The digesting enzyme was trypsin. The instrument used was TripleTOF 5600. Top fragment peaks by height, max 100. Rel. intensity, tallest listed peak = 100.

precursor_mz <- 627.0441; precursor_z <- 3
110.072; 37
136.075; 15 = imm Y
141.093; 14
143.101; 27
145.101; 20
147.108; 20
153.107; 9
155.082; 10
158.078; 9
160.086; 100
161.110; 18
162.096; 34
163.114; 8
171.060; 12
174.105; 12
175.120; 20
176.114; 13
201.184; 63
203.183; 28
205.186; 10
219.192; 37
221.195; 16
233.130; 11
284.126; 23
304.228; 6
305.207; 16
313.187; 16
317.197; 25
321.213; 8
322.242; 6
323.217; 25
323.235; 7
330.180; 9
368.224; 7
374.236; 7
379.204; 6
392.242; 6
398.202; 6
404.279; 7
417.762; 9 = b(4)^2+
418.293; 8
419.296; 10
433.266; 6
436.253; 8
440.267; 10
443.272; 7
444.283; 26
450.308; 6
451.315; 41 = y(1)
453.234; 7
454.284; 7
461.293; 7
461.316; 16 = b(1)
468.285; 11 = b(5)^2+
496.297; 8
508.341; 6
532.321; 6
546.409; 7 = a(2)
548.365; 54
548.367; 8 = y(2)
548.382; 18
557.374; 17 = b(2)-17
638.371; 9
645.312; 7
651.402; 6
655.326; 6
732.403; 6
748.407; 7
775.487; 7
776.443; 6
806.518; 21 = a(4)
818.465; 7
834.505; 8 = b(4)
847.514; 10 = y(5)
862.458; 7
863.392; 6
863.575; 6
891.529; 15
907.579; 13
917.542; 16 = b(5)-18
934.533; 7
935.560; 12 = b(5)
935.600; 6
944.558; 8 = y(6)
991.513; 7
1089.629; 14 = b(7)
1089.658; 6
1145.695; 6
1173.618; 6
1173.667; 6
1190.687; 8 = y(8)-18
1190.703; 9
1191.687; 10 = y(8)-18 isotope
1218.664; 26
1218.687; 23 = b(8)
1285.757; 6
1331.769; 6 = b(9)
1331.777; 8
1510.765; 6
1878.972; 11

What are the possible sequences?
{"[iTRAQ8plex]-RIPYTPGEIPK[iTRAQ8plex]": 0.99}

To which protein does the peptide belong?
UDP-glucose 6-dehydrogenase (Ugdh, O70475), residues 470 to 480.